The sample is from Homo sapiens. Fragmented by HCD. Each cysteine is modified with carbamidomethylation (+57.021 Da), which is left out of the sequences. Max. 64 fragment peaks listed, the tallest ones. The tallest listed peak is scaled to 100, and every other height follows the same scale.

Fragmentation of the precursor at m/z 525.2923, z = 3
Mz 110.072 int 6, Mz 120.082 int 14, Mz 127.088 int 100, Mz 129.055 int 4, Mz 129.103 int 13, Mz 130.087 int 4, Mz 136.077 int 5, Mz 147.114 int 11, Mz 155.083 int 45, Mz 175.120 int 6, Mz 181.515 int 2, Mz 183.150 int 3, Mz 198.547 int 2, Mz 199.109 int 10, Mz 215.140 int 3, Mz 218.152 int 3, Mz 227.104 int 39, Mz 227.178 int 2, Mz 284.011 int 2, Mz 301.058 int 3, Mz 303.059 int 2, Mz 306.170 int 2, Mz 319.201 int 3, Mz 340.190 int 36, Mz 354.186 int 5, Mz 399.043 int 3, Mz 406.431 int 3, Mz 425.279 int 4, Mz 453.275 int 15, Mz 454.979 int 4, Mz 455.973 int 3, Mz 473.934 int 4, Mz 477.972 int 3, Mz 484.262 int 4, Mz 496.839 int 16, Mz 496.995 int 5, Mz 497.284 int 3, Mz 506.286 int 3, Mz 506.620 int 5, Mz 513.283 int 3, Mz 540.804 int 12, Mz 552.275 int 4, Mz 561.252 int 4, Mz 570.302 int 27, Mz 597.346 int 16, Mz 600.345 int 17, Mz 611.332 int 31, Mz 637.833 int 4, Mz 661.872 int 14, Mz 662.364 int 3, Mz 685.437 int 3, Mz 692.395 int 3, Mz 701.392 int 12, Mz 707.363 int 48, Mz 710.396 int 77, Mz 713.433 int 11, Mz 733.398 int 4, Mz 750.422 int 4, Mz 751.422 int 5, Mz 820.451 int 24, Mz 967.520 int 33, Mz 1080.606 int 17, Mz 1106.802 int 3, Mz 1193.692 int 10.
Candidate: GPPELLFIHGGHTAK (0.99)
Modifications: none
Elemental formula: C73H112N20O19
Theoretical neutral mass: 1572.8413 Da
Mass error: +8.8 ppm
Annotation:
  147.114 y1
  218.152 y2
  319.201 y3
  513.283 y5
  570.302 y6
  707.363 y7
  354.186 y7++
  820.451 y8
  967.520 y9
  484.262 y9++
  1080.606 y10
  540.804 y10++
  1193.692 y11
  597.346 y11++
  661.872 y12++
  710.396 y13++
  473.934 y13+++
  506.286 y14+++
  155.083 b2
  129.103 y1-H2O
  130.087 y1-NH3
  701.392 y13-H2O++
  127.088 a2
  199.109 internal PE-CO
  227.104 internal PE
  227.178 internal LL
  340.190 internal PEL
  453.275 internal PELL
  600.345 internal PELLF
  713.433 internal PELLFI
  110.072 Imm-H
  120.082 Imm-F